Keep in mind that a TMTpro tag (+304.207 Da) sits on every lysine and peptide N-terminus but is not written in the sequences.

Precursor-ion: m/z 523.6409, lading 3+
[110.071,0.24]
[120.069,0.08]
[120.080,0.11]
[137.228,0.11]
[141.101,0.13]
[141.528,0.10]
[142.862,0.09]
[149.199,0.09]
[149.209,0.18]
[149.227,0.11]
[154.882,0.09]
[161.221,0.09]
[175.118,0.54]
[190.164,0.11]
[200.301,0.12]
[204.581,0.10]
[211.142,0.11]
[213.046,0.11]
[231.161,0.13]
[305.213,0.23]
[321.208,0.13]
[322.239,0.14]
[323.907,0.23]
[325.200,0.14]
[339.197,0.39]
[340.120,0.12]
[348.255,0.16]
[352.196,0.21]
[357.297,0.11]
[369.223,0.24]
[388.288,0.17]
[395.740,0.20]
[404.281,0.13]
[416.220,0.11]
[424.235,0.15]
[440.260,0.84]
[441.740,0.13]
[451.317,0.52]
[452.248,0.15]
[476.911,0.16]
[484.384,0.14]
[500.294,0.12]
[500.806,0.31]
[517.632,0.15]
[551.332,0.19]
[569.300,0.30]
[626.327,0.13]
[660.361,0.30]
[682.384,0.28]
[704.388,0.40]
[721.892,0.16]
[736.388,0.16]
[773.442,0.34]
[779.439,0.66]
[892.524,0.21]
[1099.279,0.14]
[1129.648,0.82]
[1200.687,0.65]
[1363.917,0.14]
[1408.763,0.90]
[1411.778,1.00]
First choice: RSELPLEAPPR
Certainty: 99%
Chemical formula: C63[13C]7H118N18[15N]2O20
Monoisotopic mass: 1567.9007 Da
Precursor error: +0.1 ppm
Share of listed intensity explained: 47%
Bonds covered: 8 of 10
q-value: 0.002
Protein: Receptor expression-enhancing protein (Reep1, A0A1D5RLF1)
Residues: 255-265
Organism: Mus musculus
Observed mass: 1567.901 Da
Order not fixed by the main ion series: S2-E3
Matched peaks: 440.26 (y4) | 1129.65 (b7) | 779.44 (y7) | 1200.69 (b8) | 175.12 (y1) | 339.20 (b3++) | 773.44 (b4-NH3) | 500.81 (b6++) | 569.30 (y5) | 660.36 (b3-NH3) | 682.38 (y6) | 369.22 (y3) | 305.21 (cleaved tag) | 892.52 (y8) | 352.20 (y3-NH3) | 395.74 (b4++) | 517.63 (parent-H2O+++) | 231.16 (b1++) | 211.14 (internal LP)

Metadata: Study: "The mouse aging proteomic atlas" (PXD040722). The specimen is from Mus musculus. Proteins were digested with trypsin. Mass spectrometer used: Orbitrap Fusion Lumos.